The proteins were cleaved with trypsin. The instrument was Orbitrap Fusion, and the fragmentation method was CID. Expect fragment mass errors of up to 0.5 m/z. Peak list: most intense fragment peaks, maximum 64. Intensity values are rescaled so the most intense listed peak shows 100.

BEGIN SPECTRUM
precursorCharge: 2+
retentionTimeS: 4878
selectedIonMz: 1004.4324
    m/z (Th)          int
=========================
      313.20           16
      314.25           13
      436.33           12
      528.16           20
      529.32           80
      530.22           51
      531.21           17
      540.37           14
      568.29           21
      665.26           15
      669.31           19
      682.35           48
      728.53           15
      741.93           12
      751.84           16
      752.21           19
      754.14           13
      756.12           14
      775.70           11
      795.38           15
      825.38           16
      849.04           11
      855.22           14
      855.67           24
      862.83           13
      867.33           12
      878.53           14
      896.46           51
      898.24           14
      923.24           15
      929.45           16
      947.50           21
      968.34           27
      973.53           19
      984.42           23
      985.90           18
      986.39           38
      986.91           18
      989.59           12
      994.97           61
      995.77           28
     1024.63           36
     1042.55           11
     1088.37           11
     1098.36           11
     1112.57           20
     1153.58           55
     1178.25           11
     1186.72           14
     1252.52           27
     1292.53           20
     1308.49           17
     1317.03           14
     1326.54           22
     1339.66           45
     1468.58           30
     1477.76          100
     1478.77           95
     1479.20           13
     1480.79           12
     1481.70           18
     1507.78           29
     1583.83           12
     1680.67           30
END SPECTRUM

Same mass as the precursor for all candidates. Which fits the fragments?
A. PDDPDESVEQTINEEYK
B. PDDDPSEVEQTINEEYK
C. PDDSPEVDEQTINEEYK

Best fit: A

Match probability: 99%
Interpreted peaks:
994.97	precursor-H2O^2
1153.58	y9
896.46	y7
682.35	y5
1339.66	y11
1024.63	y8
1680.67	y14
1468.58	y12
1252.52	y10
984.42	b9
1326.54	b12
568.29	y4
1112.57	b10
669.31	b6
1308.49	b12-H2O
795.38	y6
665.26	y5-NH3
855.22	b8
540.37	b5
756.12	b7
878.53	y7-H2O
1583.83	y13